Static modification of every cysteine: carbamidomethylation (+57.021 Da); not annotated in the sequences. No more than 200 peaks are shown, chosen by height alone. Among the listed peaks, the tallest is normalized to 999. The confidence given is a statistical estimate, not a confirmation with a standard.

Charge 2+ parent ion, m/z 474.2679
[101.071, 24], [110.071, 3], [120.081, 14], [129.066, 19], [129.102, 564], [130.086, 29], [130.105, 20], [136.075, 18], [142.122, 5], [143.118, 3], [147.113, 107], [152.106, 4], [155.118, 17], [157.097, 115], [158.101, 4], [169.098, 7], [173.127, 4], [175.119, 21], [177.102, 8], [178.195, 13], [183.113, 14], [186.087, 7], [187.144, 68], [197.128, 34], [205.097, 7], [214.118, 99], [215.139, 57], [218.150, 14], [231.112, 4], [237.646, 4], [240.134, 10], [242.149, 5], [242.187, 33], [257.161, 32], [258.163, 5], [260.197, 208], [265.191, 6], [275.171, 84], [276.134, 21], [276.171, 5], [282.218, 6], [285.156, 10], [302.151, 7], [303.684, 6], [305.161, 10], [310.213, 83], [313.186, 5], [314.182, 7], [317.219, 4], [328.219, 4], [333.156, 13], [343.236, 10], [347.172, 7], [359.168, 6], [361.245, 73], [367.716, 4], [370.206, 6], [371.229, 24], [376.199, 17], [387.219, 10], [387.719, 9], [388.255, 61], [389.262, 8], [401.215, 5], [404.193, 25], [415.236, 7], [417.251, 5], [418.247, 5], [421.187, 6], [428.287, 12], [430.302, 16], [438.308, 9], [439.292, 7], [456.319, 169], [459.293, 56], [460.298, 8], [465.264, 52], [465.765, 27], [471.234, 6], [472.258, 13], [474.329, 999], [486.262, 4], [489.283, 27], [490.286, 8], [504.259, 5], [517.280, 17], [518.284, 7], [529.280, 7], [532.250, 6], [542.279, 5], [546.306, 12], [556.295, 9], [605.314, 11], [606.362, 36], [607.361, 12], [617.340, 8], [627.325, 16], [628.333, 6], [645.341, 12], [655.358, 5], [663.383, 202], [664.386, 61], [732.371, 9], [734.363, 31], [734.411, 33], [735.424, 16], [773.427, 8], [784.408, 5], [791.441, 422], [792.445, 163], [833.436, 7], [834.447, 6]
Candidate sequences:
1) GVGAGFALGAK (confident)
Modified residues: none | Elemental formula: C43H70N12O12 | Precursor mass error: -2.5 ppm | Cleavages seen: 9 of 10 | Protein: 2-hydroxyacyl-CoA lyase 2 (ILVBL, A1L0T0) | Position in protein: 497-507 | Organism: Homo sapiens | Stretches of unproven order: G1-V2
Annotation: 101.07 (int. GA-CO), 120.08 (imm. F), 129.07 (int. GA), 129.10 (a2), 130.09 (y1-NH3), 130.11 (a2 isotope), 147.11 (y1), 157.10 (b2), 158.10 (b2 isotope), 177.10 (int. GF-CO), 186.09 (int. GAG), 205.10 (int. GF), 214.12 (b3), 218.15 (y2), 242.15 (int. ALG), 257.16 (y3-H2O), 258.16 (y3-H2O isotope), 275.17 (y3), 276.13 (int. AGF), 285.16 (b4), 303.68 (y6^2), 313.19 (int. ALGA), 333.16 (int. GAGF), 347.17 (int. AGFA), 367.72 (y8^2), 371.23 (y4-NH3), 388.26 (y4), 389.26 (y4 isotope), 459.29 (y5), 460.30 (y5 isotope), 465.26 (precursor-H2O^2), 465.77 (precursor-H2O^2 isotope), 471.23 (b6-H2O), 606.36 (y6), 607.36 (y6 isotope), 655.36 (b8-H2O), 663.38 (y7), 664.39 (y7 isotope), 791.44 (y9), 792.45 (y9 isotope)

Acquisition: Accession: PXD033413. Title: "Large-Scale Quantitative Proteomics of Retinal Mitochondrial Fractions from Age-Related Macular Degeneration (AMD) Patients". This one is from Homo sapiens. The sample: material: retinal pigment epithelium, organelle-enriched fraction; clinical group: early AMD (Minnesota Grading System stage 2). Digestion protease: trypsin. Run on Orbitrap Fusion Lumos.